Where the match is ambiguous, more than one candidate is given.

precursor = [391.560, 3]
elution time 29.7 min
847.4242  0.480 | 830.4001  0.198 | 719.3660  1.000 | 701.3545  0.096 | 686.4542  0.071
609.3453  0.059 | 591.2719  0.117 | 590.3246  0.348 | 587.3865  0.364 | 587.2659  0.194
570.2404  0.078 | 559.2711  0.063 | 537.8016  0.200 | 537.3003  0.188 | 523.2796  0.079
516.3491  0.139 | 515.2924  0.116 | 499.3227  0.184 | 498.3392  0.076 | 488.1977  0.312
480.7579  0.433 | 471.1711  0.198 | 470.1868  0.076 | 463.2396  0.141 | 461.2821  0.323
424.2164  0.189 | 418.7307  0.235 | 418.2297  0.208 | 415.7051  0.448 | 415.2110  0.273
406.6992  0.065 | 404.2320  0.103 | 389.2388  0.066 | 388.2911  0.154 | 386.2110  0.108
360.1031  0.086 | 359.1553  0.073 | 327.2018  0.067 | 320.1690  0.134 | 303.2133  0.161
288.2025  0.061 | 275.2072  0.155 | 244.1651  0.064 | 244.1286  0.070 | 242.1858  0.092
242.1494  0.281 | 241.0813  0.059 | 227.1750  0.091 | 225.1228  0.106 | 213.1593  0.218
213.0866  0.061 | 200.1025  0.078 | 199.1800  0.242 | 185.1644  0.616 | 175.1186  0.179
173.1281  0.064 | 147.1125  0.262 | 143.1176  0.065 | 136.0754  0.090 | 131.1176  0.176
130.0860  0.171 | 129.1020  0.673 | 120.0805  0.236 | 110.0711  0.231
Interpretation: VLLQEEGTRK
Estimated probability: 99%
PTMs: none | Calculated monoisotopic mass: 1171.6561 Da | Backbone bonds with an ion: 8 of 9 | Source protein: Desmoplakin (DSP, P15924) | Protein positions: 1176-1185 | Organism: Homo sapiens | Neutral mass: 1171.658 Da
Labelled peaks:
847.4242  0.480 = y7 | 830.4001  0.198 = y7-NH3 | 719.3660  1.000 = y6 | 701.3545  0.096 = y6-H2O | 686.4542  0.071 = unassigned
609.3453  0.059 = unassigned | 591.2719  0.117 = unassigned | 590.3246  0.348 = y5 | 587.3865  0.364 = unassigned | 587.2659  0.194 = unassigned
570.2404  0.078 = unassigned | 559.2711  0.063 = unassigned | 537.8016  0.200 = y9 2+ M+1 | 537.3003  0.188 = y9 2+ | 523.2796  0.079 = unassigned
516.3491  0.139 = unassigned | 515.2924  0.116 = unassigned | 499.3227  0.184 = unassigned | 498.3392  0.076 = unassigned | 488.1977  0.312 = unassigned
480.7579  0.433 = y8 2+ | 471.1711  0.198 = unassigned | 470.1868  0.076 = unassigned | 463.2396  0.141 = unassigned | 461.2821  0.323 = y4
424.2164  0.189 = y7 2+ | 418.7307  0.235 = unassigned | 418.2297  0.208 = unassigned | 415.7051  0.448 = y7-NH3 2+ | 415.2110  0.273 = y7-H2O 2+
406.6992  0.065 = unassigned | 404.2320  0.103 = unassigned | 389.2388  0.066 = unassigned | 388.2911  0.154 = unassigned | 386.2110  0.108 = unassigned
360.1031  0.086 = unassigned | 359.1553  0.073 = unassigned | 327.2018  0.067 = unassigned | 320.1690  0.134 = unassigned | 303.2133  0.161 = y2
288.2025  0.061 = unassigned | 275.2072  0.155 = unassigned | 244.1651  0.064 = unassigned | 244.1286  0.070 = unassigned | 242.1858  0.092 = unassigned
242.1494  0.281 = internal-LQ | 241.0813  0.059 = unassigned | 227.1750  0.091 = internal-LL | 225.1228  0.106 = unassigned | 213.1593  0.218 = b2
213.0866  0.061 = unassigned | 200.1025  0.078 = unassigned | 199.1800  0.242 = internal-LL-CO | 185.1644  0.616 = a2 | 175.1186  0.179 = unassigned
173.1281  0.064 = unassigned | 147.1125  0.262 = y1 | 143.1176  0.065 = unassigned | 136.0754  0.090 = unassigned | 131.1176  0.176 = unassigned
130.0860  0.171 = y1-NH3 | 129.1020  0.673 = y1-H2O | 120.0805  0.236 = unassigned | 110.0711  0.231 = unassigned

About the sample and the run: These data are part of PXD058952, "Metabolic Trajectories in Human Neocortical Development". The sample comes from Homo sapiens. Enzymatic digestion was performed using trypsin. Spectra were acquired by HCD fragmentation; the instrument was Orbitrap Fusion.